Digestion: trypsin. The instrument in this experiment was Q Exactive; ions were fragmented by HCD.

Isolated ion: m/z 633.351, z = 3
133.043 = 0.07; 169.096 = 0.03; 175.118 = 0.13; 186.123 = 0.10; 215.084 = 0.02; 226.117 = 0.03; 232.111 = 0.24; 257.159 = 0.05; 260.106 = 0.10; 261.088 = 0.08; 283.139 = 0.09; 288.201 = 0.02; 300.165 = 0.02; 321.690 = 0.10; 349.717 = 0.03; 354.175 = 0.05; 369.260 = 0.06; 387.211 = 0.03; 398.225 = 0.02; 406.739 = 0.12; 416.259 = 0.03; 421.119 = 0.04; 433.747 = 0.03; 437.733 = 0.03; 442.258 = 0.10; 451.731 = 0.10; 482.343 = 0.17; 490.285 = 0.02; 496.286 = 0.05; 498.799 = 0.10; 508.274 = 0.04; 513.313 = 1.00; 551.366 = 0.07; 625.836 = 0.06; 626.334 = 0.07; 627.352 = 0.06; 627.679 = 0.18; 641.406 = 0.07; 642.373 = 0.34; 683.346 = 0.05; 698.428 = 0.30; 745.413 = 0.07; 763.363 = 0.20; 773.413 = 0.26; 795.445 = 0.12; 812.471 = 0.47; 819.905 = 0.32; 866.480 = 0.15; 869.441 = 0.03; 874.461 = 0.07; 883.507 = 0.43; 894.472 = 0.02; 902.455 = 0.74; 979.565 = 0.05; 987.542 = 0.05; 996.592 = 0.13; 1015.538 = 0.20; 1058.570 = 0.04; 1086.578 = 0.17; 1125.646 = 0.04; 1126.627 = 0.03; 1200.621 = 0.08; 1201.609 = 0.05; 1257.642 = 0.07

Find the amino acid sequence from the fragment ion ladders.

The uncharged mass of the precursor at m/z 633.351 (3+) is 1897.031 Da.

Take water plus a proton (19.018) as the start and read the y series from the C-terminus:
y1 175.118: +156.100 = R
y2 288.201: +113.083 = L/I
y3 416.259: +128.058 = Q
y4 513.313: +97.054 = P
y5 641.406: +128.093 = K
y6 698.428: +57.022 = G
y7 812.471: +114.043 = N
y8 883.507: +71.036 = A
y9 996.592: +113.085 = L/I
Remaining mass between the last y ion and MH+: 901.45 = unidentified residues

b ions: N-terminus first, starting mass one proton (1.007):
b(n) 369.260: +368.253 = unidentified residues
b(n) 482.343: +113.083 = L/I
b(n) 642.373: +160.030 = C(+57.02)
b(n) 773.413: +131.040 = M
b(n) 902.455: +129.042 = E
b(n) 1015.538: +113.083 = L/I
b(n) 1086.578: +71.040 = A
b(n) 1200.621: +114.043 = N
b(n) 1257.642: +57.021 = G

That gives (368.253 Da)LC[Carbamidomethyl]MELANGKPQLR; these steps do not settle the rest. Each L may be isoleucine.

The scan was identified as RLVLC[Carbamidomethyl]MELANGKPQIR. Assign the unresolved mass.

RLV weighs 368.254, for the gap of 368.253.
Whole peptide: calculated 1897.039 Da, measured 1897.031.

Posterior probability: 99%
Annotation: {"y4": 513.313, "b7": 902.455, "y7": 812.471, "y8": 883.507, "b5": 642.373, "y6": 698.428, "b6": 773.413, "b8": 1015.538, "precursor-NH3³⁺": 627.679, "b4": 482.343, "b9": 1086.578, "y8-NH3": 866.480, "y9": 996.592, "y1": 175.118, "y7-NH3": 795.445, "y7²⁺": 406.739, "y8²⁺": 442.258, "internal GK": 186.123, "b7²⁺": 451.731, "y9²⁺": 498.799, "b5²⁺": 321.690, "internal ME": 261.088, "b10": 1200.621, "immonium C(cam)": 133.043, "a7": 874.461, "b11": 1257.642, "y5": 641.406, "a6": 745.413, "precursor-H2O³⁺": 627.352, "b3": 369.260, "y4²⁺": 257.159, "y4-NH3": 496.286, "a8": 987.542, "y9-NH3": 979.565, "internal C[Carbamidomethyl]ME": 421.119, "b8²⁺": 508.274, "b6²⁺": 387.211, "y6²⁺": 349.717, "internal PQ": 226.117, "y8-NH3²⁺": 433.747, "y3": 416.259, "y2": 288.201, "y7-NH3²⁺": 398.225, "internal NGK": 300.165, "y9-NH3²⁺": 490.285}